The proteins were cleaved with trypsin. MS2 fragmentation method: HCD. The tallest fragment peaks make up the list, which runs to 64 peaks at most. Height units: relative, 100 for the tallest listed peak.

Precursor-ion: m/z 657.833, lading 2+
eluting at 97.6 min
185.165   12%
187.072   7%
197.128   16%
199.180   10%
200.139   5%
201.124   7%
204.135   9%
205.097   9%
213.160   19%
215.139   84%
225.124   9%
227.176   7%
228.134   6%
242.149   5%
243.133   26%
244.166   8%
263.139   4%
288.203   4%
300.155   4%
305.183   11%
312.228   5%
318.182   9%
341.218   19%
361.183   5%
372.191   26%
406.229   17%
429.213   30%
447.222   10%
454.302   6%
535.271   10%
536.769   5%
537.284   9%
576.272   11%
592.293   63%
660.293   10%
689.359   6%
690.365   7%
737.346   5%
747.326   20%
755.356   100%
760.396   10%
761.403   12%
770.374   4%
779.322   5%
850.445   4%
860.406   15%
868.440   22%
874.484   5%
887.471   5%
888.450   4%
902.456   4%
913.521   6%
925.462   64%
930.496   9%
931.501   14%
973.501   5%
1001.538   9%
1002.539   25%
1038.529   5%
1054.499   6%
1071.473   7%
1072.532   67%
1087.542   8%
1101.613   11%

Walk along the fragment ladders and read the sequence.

The precursor, m/z 657.833 with charge state 2+, has neutral mass 1313.651 Da.

In the y series, reading runs from the C-terminus and begins at water plus a proton (19.018):
y2 204.135: +185.117 = maybe G + K; order not shown
y3 305.183: +101.048 = T
y4 406.229: +101.046 = T
y5 535.271: +129.042 = possibly E
y6 592.293: +57.022 = G
y7 755.356: +163.063 = Y
y8 868.440: +113.084 = L/I
y9 925.462: +57.022 = G
y10 1072.532: +147.070 = F
Going from the last y ion to the whole peptide (MH+): 242.13 = maybe E + L/I, or K + N; order not shown

b ions: N-terminus first, starting mass one proton (1.007):
b2 243.133: +242.126 = maybe E + L/I, or K + N; order not shown
b4 447.222: +204.089 = maybe F + G; order not shown

Putting the steps together: <gap 242.126>FGLYG<gap 129.042>TT<gap 185.117>. This is not a full sequence. Read L as L or I.

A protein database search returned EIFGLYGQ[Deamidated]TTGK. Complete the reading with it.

242.126 = EI (calculated 242.127)
129.042 = Q[Deamidated] (calculated 129.043)
185.117 = GK (calculated 185.116)
Calculated mass 1313.650 Da; observed 1313.651 Da.

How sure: firm
Fragment matches:
| m/z | ion |
|---|---|
| 204.135 | y2 |
| 305.183 | y3 |
| 406.229 | y4 |
| 535.271 | y5 |
| 592.293 | y6 |
| 755.356 | y7 |
| 868.440 | y8 |
| 925.462 | y9 |
| 1072.532 | y10 |
| 536.769 | y10(2+) |
| 243.133 | b2 |
| 447.222 | b4 |
| 737.346 | y7-18 |
| 225.124 | b2-18 |
| 372.191 | b3-18 |
| 429.213 | b4-18 |
| 215.139 | a2 |
| 187.072 | internal GQ[Deamidated] |
| 205.097 | internal FG |
| 318.182 | internal IFG |